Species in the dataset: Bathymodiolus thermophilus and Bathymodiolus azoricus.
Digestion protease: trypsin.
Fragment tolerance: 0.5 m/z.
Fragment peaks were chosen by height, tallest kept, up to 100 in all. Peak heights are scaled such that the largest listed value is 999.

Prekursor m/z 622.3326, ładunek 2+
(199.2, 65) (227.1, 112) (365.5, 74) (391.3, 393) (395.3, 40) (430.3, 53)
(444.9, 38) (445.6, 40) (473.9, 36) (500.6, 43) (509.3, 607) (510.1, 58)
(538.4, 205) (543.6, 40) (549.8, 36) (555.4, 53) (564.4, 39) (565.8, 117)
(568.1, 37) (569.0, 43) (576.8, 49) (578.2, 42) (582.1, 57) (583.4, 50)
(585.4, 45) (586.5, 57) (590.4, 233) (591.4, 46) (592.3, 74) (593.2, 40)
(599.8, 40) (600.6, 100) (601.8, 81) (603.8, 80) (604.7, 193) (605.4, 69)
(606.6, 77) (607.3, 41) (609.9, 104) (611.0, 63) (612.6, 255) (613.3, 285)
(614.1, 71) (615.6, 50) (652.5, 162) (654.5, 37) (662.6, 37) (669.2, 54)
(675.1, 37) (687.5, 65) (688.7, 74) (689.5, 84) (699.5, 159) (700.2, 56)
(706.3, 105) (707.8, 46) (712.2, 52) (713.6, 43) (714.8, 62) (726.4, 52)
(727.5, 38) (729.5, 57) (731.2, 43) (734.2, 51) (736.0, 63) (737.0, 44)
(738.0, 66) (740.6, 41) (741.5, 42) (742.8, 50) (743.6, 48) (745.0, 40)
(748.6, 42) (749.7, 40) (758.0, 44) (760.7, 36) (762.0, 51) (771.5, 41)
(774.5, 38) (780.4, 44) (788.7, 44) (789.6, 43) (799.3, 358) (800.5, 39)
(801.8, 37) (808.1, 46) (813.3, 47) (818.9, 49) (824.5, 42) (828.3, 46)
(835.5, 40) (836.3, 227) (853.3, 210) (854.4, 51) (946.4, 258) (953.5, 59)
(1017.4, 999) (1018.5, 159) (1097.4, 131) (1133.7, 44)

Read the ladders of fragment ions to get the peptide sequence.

For the precursor at m/z 622.3326 in charge state 2+, the neutral mass is 1242.651 Da.

y ions in order from the C-terminus, measured from water plus a proton (19.018):
y? 391.3: +372.3 = tentatively W + W
y? 538.4: +147.1 = F
y? 799.3: +260.9 = a gap that could be F + N, or M(+15.99) + N
y? 946.4: +147.1 = tentatively F, or M(+15.99)
y? 1017.4: +71.0 = A
Step from the final y ion to the whole peptide (MH+): 226.3 = a gap that could be E + P, or L/I + L/I

We read the b series from the N-terminus, starting from a proton (1.007):
b2 227.1: +226.1 = a gap that could be E + P, or L/I + L/I
b? 592.3: +365.2 = an unresolved gap
b? 706.3: +114.0 = N
b? 853.3: +147.0 = F
b? 1097.4: +244.1 = a gap that could be D + E, or F + P, or L/I + M, or M(+15.99) + P
Gap between the last b ion and the whole peptide (MH+, less water): 128.2 = K/Q

Across the two ladders, b 592.3 to the complement of y 799.3: 146.9 = F

These singly charged ions give only part of the sequence: {226.1}A{147.1}FNF{244.1}(K/Q).

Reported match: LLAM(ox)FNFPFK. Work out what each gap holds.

LL accounts for the 226.1 gap (calc. 226.168).
M(ox) accounts for the 147.1 gap (calc. 147.035).
PF accounts for the 244.1 gap (calc. 244.121).
Whole peptide: calculated 1242.647 Da, measured 1242.651.

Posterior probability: 0.99
Explained peaks: 1017.4: y8 | 509.3: y8++ | 391.3: y3 | 799.3: y6 | 613.3: parent-H2O++ | 946.4: y7 | 836.3: b7-NH3 | 853.3: b7 | 538.4: y4 | 1018.5: y8 isotope | 1097.4: b9 | 565.8: y9++ | 227.1: b2 | 706.3: b6 | 592.3: b5 | 854.4: b7 isotope | 800.5: y6 isotope